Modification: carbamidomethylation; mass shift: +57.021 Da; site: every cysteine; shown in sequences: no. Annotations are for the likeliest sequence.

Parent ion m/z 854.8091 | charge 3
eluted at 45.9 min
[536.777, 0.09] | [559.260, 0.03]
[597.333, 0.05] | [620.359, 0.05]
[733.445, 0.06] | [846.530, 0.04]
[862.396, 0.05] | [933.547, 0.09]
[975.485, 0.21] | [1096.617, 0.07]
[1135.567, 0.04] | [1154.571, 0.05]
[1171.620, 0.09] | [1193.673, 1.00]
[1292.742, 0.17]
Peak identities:
* 536.777 = b10++
* 597.333 = y10++
* 620.359 = y5
* 733.445 = y6
* 846.530 = y7
* 862.396 = b8
* 933.547 = y8
* 975.485 = b9
* 1096.617 = y9
* 1154.571 = b11-NH3
* 1171.620 = b11
* 1193.673 = y10
* 1292.742 = y11
Interpretation: AKDM[Oxidation]TALDIPVVVPYSILFNLAR [very high, 99%]
Modified residues: oxidation on M4 | Theoretical neutral mass: 2561.3927 Da | Mass error: +5.0 ppm | Explained intensity: 97% | Protein's organism: Arabidopsis thaliana | Neutral mass: 2561.405 Da

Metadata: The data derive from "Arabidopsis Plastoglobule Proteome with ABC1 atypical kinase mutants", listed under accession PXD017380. Sample organism: Arabidopsis thaliana. Sample conditions: strain: Col-0; time: 2.5 weeks growth; medium: soil, 16 hour photoperiod. Proteolytic enzyme: trypsin. Measurements were performed with Q Exactive as the instrument.